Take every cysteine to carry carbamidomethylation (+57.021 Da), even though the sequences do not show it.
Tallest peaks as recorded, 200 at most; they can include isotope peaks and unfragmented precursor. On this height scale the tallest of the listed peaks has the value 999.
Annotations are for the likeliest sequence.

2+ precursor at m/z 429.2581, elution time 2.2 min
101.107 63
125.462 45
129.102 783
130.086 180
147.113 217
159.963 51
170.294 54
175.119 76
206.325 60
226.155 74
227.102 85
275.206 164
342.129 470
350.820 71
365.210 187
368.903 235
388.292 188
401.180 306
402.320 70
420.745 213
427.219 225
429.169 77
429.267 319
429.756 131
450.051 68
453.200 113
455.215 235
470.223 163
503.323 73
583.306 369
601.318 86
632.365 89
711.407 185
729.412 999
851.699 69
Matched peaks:
147.113: y1
275.206: y2
388.292: y3
503.323: y4
632.365: y5
729.412: y6
365.210: y6²⁺
226.155: b2
470.223: b4
583.306: b5
711.407: b6
129.102: y1-H2O
130.086: y1-NH3
453.200: b4-NH3
227.102: b4-NH3²⁺
101.107: a1
420.745: precursor-NH3²⁺
342.129: int PED
455.215: int PEDI
Top hit: KPEDIKK (confidence 0.99)
Formula: C38H68N10O12
Matched intensity: 71%
Measured neutral mass: 856.502 Da

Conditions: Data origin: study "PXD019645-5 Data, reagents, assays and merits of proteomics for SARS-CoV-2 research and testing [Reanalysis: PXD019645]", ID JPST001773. The digesting enzyme was trypsin. Spectrometer: Orbitrap Fusion Lumos.